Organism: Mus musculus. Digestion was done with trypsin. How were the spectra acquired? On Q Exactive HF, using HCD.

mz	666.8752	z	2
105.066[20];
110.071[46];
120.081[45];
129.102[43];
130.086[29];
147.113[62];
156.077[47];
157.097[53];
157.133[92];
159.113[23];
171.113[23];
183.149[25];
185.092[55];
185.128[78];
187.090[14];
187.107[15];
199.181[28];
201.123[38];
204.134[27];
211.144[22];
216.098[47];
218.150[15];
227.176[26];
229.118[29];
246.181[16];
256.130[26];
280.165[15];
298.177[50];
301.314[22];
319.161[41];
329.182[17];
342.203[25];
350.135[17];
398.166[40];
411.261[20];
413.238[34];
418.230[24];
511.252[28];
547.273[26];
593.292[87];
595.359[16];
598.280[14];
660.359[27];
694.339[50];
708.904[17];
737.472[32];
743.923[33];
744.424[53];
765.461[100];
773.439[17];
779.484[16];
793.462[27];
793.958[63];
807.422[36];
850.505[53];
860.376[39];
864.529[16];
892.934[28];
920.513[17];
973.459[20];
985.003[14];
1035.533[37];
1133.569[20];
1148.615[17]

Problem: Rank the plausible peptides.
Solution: AIIDILTPYDAK (0.99)

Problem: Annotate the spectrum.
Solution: 129.10 (y1-H2O), 130.09 (y1-NH3), 147.11 (y1), 157.13 (a2), 185.13 (b2), 201.12 (y2-NH3), 218.15 (y2), 342.20 (internal IID), 350.14 (internal YDA), 413.24 (b4), 593.29 (y5), 694.34 (y6), 807.42 (y7), 920.51 (y8), 1035.53 (y9), 1148.62 (y10)

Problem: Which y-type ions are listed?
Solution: y1, y2, y5, y6, y7, y8, y9 and y10.

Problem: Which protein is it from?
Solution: Phosphatidylinositol 5-phosphate 4-kinase type-2 beta (Pip4k2b, Q80XI4), residues 366 to 377.